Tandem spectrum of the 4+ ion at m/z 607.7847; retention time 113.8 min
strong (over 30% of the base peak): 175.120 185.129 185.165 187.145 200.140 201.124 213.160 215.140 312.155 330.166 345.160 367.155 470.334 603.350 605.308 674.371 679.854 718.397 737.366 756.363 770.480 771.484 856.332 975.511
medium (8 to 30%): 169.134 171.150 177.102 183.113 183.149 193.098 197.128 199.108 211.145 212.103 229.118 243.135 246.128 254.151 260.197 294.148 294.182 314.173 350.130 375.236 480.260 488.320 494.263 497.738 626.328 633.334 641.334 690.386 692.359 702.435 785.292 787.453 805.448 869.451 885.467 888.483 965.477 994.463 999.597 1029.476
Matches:
* N(deam)IC(cam)HGSDAVDSANREIAHWFK (85%)
* anything else (15%)
Modified residues: deamidation on N1 and carbamidomethylation on C3; Formula: C104H154N32O34S; Precursor error: +2.9 ppm; Explained intensity: 15%; Bonds covered: 7 of 20; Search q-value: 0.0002; Taxon: Caenorhabditis elegans; Observed mass: 2427.110 Da
Interpreted peaks: 737.37: y12++, 201.12: a2, 856.33: b8, 679.85: y11++, 294.18: y2, 480.26: y3, 785.29: b7, 229.12: b2

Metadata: The study covers Caenorhabditis elegans and Homo sapiens. Peptides were generated by digestion with trypsin. Tandem mass spectra were obtained on Q Exactive HF by means of HCD fragmentation.